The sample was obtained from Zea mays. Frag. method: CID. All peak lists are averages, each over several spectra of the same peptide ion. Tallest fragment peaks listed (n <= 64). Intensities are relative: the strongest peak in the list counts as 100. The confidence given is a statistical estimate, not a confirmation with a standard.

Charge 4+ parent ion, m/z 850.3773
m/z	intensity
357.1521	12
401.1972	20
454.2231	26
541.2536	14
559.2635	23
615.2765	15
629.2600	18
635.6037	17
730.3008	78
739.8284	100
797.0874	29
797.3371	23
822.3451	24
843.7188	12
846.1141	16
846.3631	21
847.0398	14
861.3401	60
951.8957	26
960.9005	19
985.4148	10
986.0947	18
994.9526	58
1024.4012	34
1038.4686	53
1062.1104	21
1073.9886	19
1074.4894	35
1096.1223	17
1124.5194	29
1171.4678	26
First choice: LTC[Carbamidomethyl]ADSNQFHAVC[Carbamidomethyl]LDTSPPIFYMN[Deamidated]DTSHR
ID confidence: 90%
Modified residues: carbamidomethylation on C3, carbamidomethylation on C13 and deamidation on N24; Order not shown by the fragments: L1-T2, C3-S17, P18-I20, D25-R29
Labelled peaks: 357.1521 (b3-H2O), 615.2765 (y5), 730.3008 (y6), 739.8284 (y12(2+)), 846.1141 (prec-NH3(4+)), 846.3631 (prec-NH3(4+) isotope), 861.3401 (y7), 951.8957 (b17-H2O(2+)), 960.9005 (b17(2+)), 1024.4012 (y8), 1062.1104 (y27(3+)), 1171.4678 (y9)